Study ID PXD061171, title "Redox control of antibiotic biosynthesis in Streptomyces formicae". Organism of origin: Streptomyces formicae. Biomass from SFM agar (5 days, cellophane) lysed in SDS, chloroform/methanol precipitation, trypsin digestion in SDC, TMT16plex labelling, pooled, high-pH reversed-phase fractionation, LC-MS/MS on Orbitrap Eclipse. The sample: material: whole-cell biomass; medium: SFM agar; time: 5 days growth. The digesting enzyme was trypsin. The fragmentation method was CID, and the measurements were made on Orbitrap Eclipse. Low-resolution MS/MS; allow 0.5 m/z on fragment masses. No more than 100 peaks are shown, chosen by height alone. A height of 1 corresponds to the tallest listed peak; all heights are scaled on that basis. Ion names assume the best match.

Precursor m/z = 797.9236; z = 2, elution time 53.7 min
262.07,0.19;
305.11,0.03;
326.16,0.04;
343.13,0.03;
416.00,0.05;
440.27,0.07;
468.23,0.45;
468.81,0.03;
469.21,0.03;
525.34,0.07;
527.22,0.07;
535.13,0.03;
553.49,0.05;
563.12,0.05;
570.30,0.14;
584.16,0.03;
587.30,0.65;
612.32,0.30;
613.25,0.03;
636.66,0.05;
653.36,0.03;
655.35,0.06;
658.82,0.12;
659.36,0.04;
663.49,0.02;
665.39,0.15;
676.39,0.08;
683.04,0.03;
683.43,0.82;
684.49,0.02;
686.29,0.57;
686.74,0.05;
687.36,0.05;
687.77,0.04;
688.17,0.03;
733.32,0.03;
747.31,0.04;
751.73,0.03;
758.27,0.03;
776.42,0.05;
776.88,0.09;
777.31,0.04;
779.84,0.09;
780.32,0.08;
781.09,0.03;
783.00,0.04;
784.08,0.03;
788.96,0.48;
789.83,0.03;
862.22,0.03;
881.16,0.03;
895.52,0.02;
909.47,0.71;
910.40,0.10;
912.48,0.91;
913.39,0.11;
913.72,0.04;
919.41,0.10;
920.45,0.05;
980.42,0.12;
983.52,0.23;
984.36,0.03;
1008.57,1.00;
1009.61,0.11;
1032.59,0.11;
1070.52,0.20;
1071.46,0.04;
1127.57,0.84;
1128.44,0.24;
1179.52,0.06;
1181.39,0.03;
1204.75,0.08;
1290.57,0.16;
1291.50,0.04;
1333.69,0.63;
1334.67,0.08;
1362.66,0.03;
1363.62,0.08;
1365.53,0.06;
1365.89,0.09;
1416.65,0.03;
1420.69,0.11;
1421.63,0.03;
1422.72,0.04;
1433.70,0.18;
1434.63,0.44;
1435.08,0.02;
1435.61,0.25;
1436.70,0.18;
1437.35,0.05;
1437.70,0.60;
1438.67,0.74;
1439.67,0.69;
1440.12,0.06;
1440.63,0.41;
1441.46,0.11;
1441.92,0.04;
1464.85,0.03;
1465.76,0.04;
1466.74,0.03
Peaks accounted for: 262.07 [y2], 440.27 [a1], 468.23 [b1], 525.34 [b2], 570.30 [y5-NH3], 587.30 [y5], 612.32 [b3], 613.25 [b3 13C], 655.35 [a4], 665.39 [b4-H2O], 683.43 [b4], 684.49 [b4 13C], 686.29 [y6], 780.32 [b5], 788.96 [parent-H2O++], 895.52 [y8-NH3], 909.47 [b6], 910.40 [b6 13C], 912.48 [y8], 913.39 [y8 13C], 983.52 [y9], 984.36 [y9 13C], 1008.57 [b7], 1009.61 [b7 13C], 1070.52 [y10], 1071.46 [y10 13C], 1127.57 [y11], 1128.44 [y11 13C], 1204.75 [b9], 1333.69 [b10], 1334.67 [b10 13C], 1420.69 [b11], 1421.63 [b11 13C]
Proposed sequence: [+304.2071]-YGSAPEVPVESR
ID confidence: very high, 99%
Other contenders: none found
Chemical formula: C64[13C]7H112N16[15N]2O23; Intensity explained: 60%; Backbone bonds with an ion: 10 of 11; Protein match: 5-deoxy-glucuronate isomerase (KY5_2884c, A0A291Q8E3); Species: Streptomyces formicae; Neutral mass: 1593.833 Da; Order not shown by the fragments: P8-V9